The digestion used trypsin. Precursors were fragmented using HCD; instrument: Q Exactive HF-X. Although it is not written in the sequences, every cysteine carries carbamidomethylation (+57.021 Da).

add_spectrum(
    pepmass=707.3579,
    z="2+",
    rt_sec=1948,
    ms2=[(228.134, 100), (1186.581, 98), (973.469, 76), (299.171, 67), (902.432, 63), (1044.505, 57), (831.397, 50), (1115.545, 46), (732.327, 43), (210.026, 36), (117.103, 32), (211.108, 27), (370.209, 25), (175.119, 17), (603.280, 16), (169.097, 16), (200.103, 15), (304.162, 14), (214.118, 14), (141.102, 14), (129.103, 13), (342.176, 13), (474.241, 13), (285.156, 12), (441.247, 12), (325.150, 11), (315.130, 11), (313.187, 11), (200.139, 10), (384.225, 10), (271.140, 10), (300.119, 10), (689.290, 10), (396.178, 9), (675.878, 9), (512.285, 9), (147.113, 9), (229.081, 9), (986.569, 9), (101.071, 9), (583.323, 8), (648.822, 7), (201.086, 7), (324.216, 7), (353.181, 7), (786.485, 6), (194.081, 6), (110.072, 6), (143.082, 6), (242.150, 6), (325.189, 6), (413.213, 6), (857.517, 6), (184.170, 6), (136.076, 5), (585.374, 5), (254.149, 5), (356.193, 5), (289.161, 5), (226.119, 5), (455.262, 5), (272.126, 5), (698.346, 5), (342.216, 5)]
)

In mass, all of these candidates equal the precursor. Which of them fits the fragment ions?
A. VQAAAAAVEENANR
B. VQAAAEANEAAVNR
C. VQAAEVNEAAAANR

A, which is VQAAAAAVEENANR.

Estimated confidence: confident
Interpreted peaks:
- Imm-Q, 101.071
- internal AA, 143.082
- y1, 175.119
- internal QA, 200.103
- a2, 200.139
- b2-NH3, 211.108
- internal AAA, 214.118
- b2, 228.134
- internal AAV, 242.150
- internal QAA, 271.140
- internal AAAA, 285.156
- y2, 289.161
- b3, 299.171
- internal AAAV, 313.187
- internal ENA, 315.130
- internal QAAA, 342.176
- a4, 342.216
- b4-NH3, 353.181
- b4, 370.209
- b5, 441.247
- y4, 474.241
- b6, 512.285
- b7, 583.323
- y5, 603.280
- y13-H2O 2+, 648.822
- p-H2O 2+, 698.346
- y6, 732.327
- y7, 831.397
- y8, 902.432
- y9, 973.469
- y10, 1044.505
- y11, 1115.545
- y12, 1186.581